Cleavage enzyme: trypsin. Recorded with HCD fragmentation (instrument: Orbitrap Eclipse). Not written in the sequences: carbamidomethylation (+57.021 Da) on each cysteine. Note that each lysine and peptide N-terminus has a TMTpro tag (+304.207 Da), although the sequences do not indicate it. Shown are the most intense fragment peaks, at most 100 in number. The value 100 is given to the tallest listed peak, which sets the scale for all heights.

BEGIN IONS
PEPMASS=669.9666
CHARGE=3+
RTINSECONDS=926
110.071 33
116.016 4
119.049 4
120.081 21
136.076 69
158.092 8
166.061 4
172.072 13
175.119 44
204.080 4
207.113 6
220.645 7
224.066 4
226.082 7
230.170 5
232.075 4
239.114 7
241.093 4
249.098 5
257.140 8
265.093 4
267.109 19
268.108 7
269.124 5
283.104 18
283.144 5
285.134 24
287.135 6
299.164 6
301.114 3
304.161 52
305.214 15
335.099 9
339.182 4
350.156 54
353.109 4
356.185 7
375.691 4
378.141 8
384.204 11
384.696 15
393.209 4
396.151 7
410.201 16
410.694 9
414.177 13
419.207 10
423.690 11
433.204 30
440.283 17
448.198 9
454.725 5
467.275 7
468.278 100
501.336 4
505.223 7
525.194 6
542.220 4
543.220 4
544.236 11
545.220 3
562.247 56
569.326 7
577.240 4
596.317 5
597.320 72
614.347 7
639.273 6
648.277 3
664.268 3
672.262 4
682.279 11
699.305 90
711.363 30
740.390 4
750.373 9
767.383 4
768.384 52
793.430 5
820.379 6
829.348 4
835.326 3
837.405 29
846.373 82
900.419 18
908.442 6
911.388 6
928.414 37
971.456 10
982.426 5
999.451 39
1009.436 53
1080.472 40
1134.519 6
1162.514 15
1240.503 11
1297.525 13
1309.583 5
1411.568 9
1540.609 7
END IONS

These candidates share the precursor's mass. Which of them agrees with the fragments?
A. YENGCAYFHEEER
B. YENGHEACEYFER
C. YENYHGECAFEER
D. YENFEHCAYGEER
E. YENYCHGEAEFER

A; YENGCAYFHEEER.

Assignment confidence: very strong, 99%
Marked peaks: 175.119 -> y1+ | 304.161 -> y2+ | 433.204 -> y3+ | 562.247 -> y4+ | 699.305 -> y5+ | 350.156 -> y5++ | 846.373 -> y6+ | 423.690 -> y6++ | 1009.436 -> y7+ | 505.223 -> y7++ | 1080.472 -> y8+ | 1240.503 -> y9+ | 1297.525 -> y10+ | 1411.568 -> y11+ | 1540.609 -> y12+ | 468.278 -> b1+ | 597.320 -> b2+ | 711.363 -> b3+ | 768.384 -> b4+ | 928.414 -> b5+ | 999.451 -> b6+ | 1162.514 -> b7+ | 1309.583 -> b8+ | 158.092 -> y1-NH3+ | 287.135 -> y2-NH3+ | 544.236 -> y4-H2O+ | 545.220 -> y4-NH3+ | 682.279 -> y5-NH3+ | 829.348 -> y6-NH3+ | 750.373 -> b4-H2O+ | 911.388 -> b5-NH3+ | 982.426 -> b6-NH3+ | 440.283 -> a1+ | 569.326 -> a2+ | 740.390 -> a4+ | 900.419 -> a5+ | 971.456 -> a6+ | 1134.519 -> a7+ | 172.072 -> internal NG | 204.080 -> internal CA-CO | 232.075 -> internal CA | 239.114 -> internal HE-CO | 249.098 -> internal HE-H2O | 257.140 -> internal FH-CO | 267.109 -> internal HE | 283.104 -> internal ENG-H2O | 285.134 -> internal FH | 301.114 -> internal ENG | 378.141 -> internal HEE-H2O | 396.151 -> internal HEE | 414.177 -> internal FHE | 448.198 -> internal YFH | 525.194 -> internal HEEE | 543.220 -> internal FHEE | 577.240 -> internal YFHE | 110.071 -> H immonium | 120.081 -> F immonium | 136.076 -> Y immonium | 305.214 -> cleaved tag